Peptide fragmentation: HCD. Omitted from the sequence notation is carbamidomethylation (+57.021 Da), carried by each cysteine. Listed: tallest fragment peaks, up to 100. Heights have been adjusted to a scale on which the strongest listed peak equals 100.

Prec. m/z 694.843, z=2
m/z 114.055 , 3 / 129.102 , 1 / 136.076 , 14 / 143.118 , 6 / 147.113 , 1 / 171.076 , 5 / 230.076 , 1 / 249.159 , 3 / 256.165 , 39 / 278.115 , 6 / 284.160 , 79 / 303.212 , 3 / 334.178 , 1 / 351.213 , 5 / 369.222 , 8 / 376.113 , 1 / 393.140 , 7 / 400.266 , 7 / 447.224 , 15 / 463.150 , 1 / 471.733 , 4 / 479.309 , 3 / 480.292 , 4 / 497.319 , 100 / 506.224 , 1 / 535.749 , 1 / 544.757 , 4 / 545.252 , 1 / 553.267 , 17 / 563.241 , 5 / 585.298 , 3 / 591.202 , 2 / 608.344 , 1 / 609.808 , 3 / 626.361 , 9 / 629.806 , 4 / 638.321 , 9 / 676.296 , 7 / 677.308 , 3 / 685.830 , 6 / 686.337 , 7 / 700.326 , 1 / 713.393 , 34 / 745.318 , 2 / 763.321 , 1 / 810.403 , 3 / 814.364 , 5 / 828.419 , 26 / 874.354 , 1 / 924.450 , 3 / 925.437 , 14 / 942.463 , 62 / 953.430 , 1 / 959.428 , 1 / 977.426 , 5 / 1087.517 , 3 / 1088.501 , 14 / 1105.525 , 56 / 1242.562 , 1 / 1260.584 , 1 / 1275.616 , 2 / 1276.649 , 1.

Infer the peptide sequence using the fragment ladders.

The precursor is at m/z 694.843, its charge is 2+, and its neutral mass is 1387.671 Da.

y ions in order from the C-terminus, measured from water plus a proton (19.018):
y1 147.113: +128.095 = K
y2 303.212: +156.099 = R
y3 400.266: +97.054 = P
y4 497.319: +97.053 = P
y5 626.361: +129.042 = E
y6 713.393: +87.032 = S
y7 828.419: +115.026 = D
y8 942.463: +114.044 = N
y9 1105.525: +163.062 = Y
The gap from the last y ion to the whole peptide (MH+) is 283.15, which corresponds to a stretch that the mass alone does not identify

The b ladder begins at 1.007 (a proton) and is read from the N-terminus:
b1 114.055: +113.048 = A with the terminal +42.01
b2 171.076: +57.021 = G
b3 284.160: +113.084 = L/I
b4 447.224: +163.064 = Y
b6 676.296: +229.072 = a gap that may be D + N (this step gives no order)
b7 763.321: +87.025 = S
b ion 1242.562: +479.241 = a stretch that the mass alone does not identify
From the end of the b ladder to the whole peptide (MH+, less water): 128.11 = K

The peptide in the match is [+42.0106]-AGLYNDSEPPRK, at 1387.673 Da by calculation. The mass differences alone cannot distinguish L from I.

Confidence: 99%
Identified fragments: y4 497.32, b3 284.16, y8 942.46, y9 1105.53, a3 256.17, y6 713.39, y7 828.42, y9^2 553.27, b4 447.22, Y immonium 136.08, y8-NH3 925.44, y9-NH3 1088.50, y5 626.36, y11^2 638.32, int(YND) 393.14, y3 400.27, b6 676.30, int(YN) 278.12, b2 171.08, int(PPR) 351.21, y11-NH3^2 629.81, y4-NH3 480.29, y9-NH3^2 544.76, y8^2 471.73, y9-H2O 1087.52, y8-H2O 924.45, y7-H2O 810.40, y10^2 609.81, y4-H2O 479.31, b1 114.06, y2 303.21, b7-H2O 745.32, b8-H2O 874.35, int(ND) 230.08, y1-H2O 129.10, int(GLY) 334.18, y1 147.11, b7 763.32, b11 1242.56, int(LYND) 506.22